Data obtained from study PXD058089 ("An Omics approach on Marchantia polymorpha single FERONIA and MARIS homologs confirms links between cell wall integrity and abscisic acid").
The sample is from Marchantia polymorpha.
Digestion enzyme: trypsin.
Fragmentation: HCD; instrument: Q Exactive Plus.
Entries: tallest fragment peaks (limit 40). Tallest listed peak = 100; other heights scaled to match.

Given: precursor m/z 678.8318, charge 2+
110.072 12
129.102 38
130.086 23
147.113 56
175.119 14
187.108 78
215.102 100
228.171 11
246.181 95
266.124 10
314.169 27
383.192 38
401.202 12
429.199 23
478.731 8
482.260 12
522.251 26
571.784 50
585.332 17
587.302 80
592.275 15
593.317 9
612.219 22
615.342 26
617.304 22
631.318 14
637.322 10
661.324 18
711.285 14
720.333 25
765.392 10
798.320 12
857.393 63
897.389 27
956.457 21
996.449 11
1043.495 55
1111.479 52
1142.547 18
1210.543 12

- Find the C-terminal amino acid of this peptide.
  Lysine (K).

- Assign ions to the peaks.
  y1 = 147.11 | y2 = 246.18 | y5 = 592.28 | y6 = 720.33 | y7 = 857.39 | y7^2 = 429.20 | y8 = 956.46 | y8^2 = 478.73 | y9 = 1043.50 | y9^2 = 522.25 | y10 = 1142.55 | y10^2 = 571.78 | b2 = 215.10 | b3 = 314.17 | b4 = 401.20 | b6 = 637.32 | b7 = 765.39 | b7^2 = 383.19 | b9 = 996.45 | b10 = 1111.48 | b11 = 1210.54 | y1-H2O = 129.10 | y1-NH3 = 130.09 | y2-H2O = 228.17 | b5-H2O = 482.26 | a2 = 187.11 | internal HQ = 266.12 | immonium H = 110.07

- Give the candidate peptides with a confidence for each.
  DVVSVHQC[+57.0215]ADVK, high

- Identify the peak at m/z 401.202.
  m/z 401.202 is b4: the first 4 residues (DVVS), charge 1+.